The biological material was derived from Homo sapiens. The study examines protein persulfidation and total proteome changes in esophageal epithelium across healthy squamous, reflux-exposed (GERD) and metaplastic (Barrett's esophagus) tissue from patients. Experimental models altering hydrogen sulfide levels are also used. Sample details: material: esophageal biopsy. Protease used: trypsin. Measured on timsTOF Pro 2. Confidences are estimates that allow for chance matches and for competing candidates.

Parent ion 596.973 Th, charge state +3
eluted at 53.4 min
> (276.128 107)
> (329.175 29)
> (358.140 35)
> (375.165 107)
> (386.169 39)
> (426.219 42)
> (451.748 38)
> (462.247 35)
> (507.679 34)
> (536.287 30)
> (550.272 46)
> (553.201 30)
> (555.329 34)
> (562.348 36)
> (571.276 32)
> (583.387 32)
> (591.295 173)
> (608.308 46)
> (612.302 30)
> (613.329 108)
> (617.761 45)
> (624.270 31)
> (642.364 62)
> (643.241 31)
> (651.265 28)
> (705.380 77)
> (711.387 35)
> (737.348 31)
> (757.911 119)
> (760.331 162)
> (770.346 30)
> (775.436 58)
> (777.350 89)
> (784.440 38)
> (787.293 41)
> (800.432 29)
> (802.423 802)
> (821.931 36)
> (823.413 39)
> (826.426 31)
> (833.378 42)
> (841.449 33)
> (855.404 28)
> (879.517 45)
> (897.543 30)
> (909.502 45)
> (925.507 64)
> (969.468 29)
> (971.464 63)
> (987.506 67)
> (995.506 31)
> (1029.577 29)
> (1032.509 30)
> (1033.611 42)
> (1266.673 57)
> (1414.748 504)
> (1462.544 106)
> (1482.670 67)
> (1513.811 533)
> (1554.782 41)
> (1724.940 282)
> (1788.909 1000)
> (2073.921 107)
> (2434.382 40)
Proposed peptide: M[+15.9949]QVGGDGVKVPGIDATTK (probable, 90%)
Calculated monoisotopic mass: 1787.9087 Da
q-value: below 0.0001
Organism: Homo sapiens
Observed mass: 1787.897 Da
Residues whose order the peaks leave open: M1-Q2, G4-V8, K9-V10, I13-K18
Annotation:
b3-NH3 358.140
b3 375.165
b12++ 571.276
prec-NH3+++ 591.295
b7-H2O 643.241
y7 705.380
b8 760.331
y8 802.423
b10-H2O 969.468
b10 987.506
y10 1029.577
y15 1414.748
y16 1513.811
prec 1788.909